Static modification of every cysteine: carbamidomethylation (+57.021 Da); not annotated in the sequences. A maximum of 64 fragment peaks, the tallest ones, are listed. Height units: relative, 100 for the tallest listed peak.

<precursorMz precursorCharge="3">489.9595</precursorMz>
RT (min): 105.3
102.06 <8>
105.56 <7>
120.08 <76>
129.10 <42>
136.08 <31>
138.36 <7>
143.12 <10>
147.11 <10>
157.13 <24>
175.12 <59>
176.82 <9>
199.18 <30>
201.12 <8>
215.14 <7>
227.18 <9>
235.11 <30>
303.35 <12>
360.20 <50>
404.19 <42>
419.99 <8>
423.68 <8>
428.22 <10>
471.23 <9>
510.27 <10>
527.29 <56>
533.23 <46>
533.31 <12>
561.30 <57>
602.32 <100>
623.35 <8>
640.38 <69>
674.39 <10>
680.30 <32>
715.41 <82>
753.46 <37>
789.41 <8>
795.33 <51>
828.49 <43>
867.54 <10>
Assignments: 602.32 is y5 | 715.41 is y6 | 640.38 is b6 | 175.12 is y1 | 527.29 is b5 | 360.20 is y3 | 828.49 is y7 | 753.46 is b7 | 199.18 is int LI-CO | 510.27 is b5-NH3 | 428.22 is b4 | 227.18 is int LI | 471.23 is y4-H2O | 623.35 is b6-NH3 | 102.06 is immonium E
Top hit: NKGQVLILLEGQR
Confidence: 99%
Alternatives: nothing close
Modifications: none
Molecular formula: C64H114N20O19
Calculated mass: 1466.8569 Da
Precursor error: -0.2 ppm
Intensity explained: 51%
Bonds covered: 7 of 12

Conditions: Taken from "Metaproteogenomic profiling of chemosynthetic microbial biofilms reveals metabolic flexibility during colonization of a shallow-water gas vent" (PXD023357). Conditions of this sample: organism: microbial mat metagenome (Epsilon- and Gammaproteobacteria); material: filamentous microbial biofilm; setting: shallow-water marine gas vent, about 3 m depth; extract: total protein, Laemmli buffer and urea, in-gel trypsin digest; method: label-free nanoLC-MS/MS, C18, Q Exactive HF, data-dependent acquisition. The protease here was trypsin.